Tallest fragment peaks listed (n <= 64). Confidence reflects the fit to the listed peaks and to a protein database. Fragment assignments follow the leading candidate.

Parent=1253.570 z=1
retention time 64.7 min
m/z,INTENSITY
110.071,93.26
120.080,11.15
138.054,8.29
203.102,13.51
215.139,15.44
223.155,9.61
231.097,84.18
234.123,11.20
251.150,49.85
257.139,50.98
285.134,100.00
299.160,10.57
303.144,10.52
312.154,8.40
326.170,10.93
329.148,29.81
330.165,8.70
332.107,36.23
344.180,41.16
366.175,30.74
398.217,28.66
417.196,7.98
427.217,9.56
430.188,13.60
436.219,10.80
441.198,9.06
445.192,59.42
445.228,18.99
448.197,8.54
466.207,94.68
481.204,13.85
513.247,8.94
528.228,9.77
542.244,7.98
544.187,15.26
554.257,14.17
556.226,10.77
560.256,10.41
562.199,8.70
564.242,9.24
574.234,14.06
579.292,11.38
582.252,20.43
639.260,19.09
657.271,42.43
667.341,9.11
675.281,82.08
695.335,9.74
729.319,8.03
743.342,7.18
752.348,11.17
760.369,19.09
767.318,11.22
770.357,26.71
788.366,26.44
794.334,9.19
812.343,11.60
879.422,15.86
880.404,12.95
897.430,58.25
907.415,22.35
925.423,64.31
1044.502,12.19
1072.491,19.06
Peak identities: 285.13 (internal-HF), 466.21 (y3), 110.07 (H immonium), 231.10 (b2), 675.28 (b6), 925.42 (b8), 445.19 (internal-ITDD), 897.43 (a8), 257.14 (internal-HF-CO), 251.15 (internal-LH), 657.27 (b6-H2O), 344.18 (b3), 332.11 (internal-TDD), 366.18 (internal-DLH), 329.15 (y2), 398.22 (internal-LHF), 770.36 (b7-H2O), 788.37 (b7), 907.42 (b8-H2O), 760.37 (a7), 1072.49 (b9), 445.23 (b4), 215.14 (internal-IT), 481.20 (internal-DDLH), 203.10 (a2), 1044.50 (a9), 579.29 (y4), 120.08 (F immonium), 560.26 (b5), 223.16 (internal-LH-CO), 513.25 (internal-DLHF), 330.17 (internal-ITD), 448.20 (y3-H2O), 312.15 (internal-ITD-H2O), 542.24 (b5-H2O)
Leading candidate: TEITDDLHFY
Conf.: almost certain, 99%
Mods: none
Explained intensity: 79%
Backbone bonds with an ion: 8 of 9
Taxon: Homo sapiens
Precursor neutral mass: 1252.563 Da

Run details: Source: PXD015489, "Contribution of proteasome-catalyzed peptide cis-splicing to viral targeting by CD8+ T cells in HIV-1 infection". The sample was obtained from Homo sapiens. The sample: strain: C8166; material: T cell line cells; treatment: uninfected; extract: HLA class I-bound peptides (W6/32 immunoprecipitation). Digestion enzyme: none used. Acquisition instrument: Orbitrap Fusion Lumos.